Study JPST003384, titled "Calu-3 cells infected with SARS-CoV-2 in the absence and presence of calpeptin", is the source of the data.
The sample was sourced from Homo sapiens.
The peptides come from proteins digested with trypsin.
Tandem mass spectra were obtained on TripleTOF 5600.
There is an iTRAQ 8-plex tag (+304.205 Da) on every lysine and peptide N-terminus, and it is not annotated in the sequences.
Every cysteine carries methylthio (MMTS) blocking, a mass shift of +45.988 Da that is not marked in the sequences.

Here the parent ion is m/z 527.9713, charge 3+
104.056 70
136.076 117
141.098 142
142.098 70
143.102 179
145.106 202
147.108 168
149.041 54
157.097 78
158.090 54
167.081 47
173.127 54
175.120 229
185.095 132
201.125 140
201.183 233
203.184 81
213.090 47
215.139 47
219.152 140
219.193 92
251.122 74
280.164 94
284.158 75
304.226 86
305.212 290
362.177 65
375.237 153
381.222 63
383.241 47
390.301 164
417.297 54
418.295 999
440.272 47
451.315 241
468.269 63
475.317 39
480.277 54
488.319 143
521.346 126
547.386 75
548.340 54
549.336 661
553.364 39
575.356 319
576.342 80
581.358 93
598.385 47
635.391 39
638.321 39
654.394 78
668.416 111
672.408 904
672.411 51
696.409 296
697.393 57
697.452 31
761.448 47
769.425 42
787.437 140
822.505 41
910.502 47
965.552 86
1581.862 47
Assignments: [(157.097, "int(PS-CO)"), (158.090, "y1-NH3"), (167.081, "int(PS-H2O)"), (173.127, "int(SL-CO)"), (175.120, "y1"), (185.095, "int(PS)"), (201.125, "int(SL)"), (213.090, "int(DP)"), (215.139, "int(LT)"), (305.212, "cleaved tag"), (375.237, "y3"), (390.301, "a1"), (418.295, "b1"), (488.319, "y4"), (521.346, "a2"), (549.336, "b2"), (575.356, "y5"), (654.394, "y6-H2O"), (668.416, "a3"), (672.408, "y6"), (696.409, "b3"), (769.425, "y7-H2O"), (787.437, "y7"), (910.502, "b5")]
Interpretation: IMFVDPSLTVR [0.99]
Modifications: only the fixed ones
Molecular formula: C65[13C]7H120N17[15N]O19S
Intensity explained: 61%
Backbone bonds with an ion: 9 of 10
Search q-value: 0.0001
Measured neutral mass: 1580.892 Da
Order not shown by the fragments: T9-V10